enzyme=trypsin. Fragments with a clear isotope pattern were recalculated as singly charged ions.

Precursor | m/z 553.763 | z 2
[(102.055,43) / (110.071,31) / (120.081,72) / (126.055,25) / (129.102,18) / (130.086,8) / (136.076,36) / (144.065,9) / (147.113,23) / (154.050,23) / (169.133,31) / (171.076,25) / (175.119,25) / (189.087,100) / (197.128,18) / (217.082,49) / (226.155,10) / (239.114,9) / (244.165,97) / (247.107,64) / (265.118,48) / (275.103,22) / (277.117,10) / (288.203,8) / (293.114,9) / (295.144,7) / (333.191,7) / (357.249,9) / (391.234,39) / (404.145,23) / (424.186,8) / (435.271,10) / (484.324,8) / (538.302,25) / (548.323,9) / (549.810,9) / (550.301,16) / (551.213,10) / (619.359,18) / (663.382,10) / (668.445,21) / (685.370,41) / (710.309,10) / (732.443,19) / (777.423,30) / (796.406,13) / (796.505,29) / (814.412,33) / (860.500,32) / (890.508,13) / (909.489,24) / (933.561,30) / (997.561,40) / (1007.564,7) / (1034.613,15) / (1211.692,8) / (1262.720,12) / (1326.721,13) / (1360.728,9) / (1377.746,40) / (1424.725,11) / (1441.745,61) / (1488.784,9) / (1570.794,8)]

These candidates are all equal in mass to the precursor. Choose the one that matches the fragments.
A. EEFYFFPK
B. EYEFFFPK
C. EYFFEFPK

Best fit: B
Matching the b and y ions to the spectrum gives 4 for A, 7 for B and 5 for C.

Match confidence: 0.99
Explained peaks: a1 = 102.055; imm. F = 120.081; y1-H2O = 129.102; y1-NH3 = 130.086; imm. Y = 136.076; y1 = 147.113; y2-H2O = 226.155; y2 = 244.165; a2 = 265.118; b2-H2O = 275.103; b2 = 293.114; y3 = 391.234; b3-H2O = 404.145; EFF internal = 424.186; y4 = 538.302; b4-H2O = 551.213; y5 = 685.370; y6-H2O = 796.406; y6 = 814.412